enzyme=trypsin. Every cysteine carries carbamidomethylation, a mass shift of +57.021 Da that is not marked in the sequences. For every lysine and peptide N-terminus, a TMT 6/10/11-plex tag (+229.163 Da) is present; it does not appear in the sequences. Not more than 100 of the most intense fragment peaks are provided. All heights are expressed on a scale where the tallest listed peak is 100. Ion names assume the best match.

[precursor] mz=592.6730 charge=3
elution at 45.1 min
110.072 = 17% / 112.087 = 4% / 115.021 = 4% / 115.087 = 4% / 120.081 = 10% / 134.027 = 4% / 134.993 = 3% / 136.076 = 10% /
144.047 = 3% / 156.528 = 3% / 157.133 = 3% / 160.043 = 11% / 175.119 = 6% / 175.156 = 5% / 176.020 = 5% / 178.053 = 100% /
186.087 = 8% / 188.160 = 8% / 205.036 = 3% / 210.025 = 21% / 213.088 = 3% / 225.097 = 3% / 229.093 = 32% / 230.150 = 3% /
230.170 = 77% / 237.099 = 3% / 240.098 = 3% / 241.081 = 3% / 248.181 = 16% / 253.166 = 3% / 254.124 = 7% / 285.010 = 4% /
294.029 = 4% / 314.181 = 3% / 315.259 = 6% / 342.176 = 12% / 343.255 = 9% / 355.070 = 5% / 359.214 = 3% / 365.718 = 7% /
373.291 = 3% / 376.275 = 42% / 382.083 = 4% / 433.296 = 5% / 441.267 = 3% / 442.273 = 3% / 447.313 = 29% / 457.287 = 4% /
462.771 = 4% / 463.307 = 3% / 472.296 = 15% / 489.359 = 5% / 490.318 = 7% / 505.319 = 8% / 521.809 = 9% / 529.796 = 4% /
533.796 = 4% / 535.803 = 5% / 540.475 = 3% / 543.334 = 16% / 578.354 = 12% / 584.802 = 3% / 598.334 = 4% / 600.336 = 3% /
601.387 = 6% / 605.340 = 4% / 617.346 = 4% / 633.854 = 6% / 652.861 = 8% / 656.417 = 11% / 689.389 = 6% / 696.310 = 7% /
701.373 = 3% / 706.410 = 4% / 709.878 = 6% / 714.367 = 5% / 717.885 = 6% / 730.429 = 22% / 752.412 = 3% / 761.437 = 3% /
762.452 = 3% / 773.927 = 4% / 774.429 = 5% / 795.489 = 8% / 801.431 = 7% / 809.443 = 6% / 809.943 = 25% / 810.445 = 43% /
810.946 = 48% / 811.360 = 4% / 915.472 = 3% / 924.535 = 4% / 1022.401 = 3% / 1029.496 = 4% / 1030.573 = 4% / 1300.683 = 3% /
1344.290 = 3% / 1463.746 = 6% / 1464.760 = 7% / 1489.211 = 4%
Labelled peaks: y1 +K at 376.275; y2 +A at 447.313; y3 +M at 578.354; y4 +Q at 706.410; y8(2+) at 617.346; y9(2+) +A at 652.861; b1 +L at 343.255; b2 +E at 472.296; b3 +A at 543.334; b4 +L at 656.417; b7(2+) +REE at 535.803; y4-NH3 at 689.389; b5-NH3 at 795.489; b6-NH3 at 924.535; b6-NH3(2+) at 462.771; a1 at 315.259; imm R-NH3 at 112.087; whole tag at 230.170
Top hit: LEALREEQMAK (near certain, 99%)
Modifications: only the fixed ones
Chemical formula: C71[13C]8H136N18[15N]2O23S
Theoretical neutral mass: 1775.0017 Da
Precursor mass error: -2.5 ppm
Share of listed intensity explained: 28%
Bonds covered: 8 of 10
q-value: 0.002
Precursor neutral mass: 1774.997 Da